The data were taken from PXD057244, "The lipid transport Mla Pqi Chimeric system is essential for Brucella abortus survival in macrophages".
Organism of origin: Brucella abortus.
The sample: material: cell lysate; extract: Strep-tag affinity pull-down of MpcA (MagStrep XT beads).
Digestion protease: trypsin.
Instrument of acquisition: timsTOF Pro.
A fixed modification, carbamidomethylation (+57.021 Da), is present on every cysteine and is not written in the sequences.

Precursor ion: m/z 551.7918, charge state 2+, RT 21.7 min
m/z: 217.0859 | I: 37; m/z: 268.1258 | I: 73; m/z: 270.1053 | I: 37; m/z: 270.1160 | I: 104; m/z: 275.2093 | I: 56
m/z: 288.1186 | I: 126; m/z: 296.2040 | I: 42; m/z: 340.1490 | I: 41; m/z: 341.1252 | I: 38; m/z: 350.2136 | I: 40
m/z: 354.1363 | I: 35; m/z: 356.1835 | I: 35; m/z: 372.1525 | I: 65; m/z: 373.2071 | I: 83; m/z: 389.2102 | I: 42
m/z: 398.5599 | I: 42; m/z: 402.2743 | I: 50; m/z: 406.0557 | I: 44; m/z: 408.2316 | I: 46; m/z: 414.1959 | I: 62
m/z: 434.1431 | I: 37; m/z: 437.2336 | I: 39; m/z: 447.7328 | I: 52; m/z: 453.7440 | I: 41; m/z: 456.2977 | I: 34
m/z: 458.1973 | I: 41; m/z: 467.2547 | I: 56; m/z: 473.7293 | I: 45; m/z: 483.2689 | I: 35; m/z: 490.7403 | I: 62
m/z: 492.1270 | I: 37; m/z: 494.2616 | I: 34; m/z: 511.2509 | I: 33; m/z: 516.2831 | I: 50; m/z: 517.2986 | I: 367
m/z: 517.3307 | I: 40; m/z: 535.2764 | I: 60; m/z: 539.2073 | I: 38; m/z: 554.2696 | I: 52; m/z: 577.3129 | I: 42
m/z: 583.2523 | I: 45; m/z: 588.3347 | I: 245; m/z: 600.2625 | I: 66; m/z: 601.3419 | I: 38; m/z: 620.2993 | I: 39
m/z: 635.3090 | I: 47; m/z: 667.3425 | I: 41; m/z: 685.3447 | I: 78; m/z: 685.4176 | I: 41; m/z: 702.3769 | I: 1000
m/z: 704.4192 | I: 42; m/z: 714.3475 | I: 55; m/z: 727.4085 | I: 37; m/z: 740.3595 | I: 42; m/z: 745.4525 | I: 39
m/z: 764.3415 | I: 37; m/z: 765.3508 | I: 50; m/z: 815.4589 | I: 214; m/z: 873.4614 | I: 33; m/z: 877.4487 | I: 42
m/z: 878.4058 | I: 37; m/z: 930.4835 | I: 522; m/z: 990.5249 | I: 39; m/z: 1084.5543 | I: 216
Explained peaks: 402.27 y4, 517.30 y5 +D, 588.33 y6 +A, 702.38 y7 +N, 815.46 y8 +I, 408.23 y8++, 930.48 y9 +D, 288.12 b3 +ATD, 685.34 y7-NH3, 270.11 b3-H2O, 372.15 int(NADA), 414.20 int(DINA)
Assignment: ATDINADALAK, almost certain
Modified residues: none
Elemental formula: C46H79N13O18
Calculated mass: 1101.5666 Da
Precursor error: +2.2 ppm
Matched intensity: 53%
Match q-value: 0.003
Species: Brucella abortus
Neutral mass: 1101.569 Da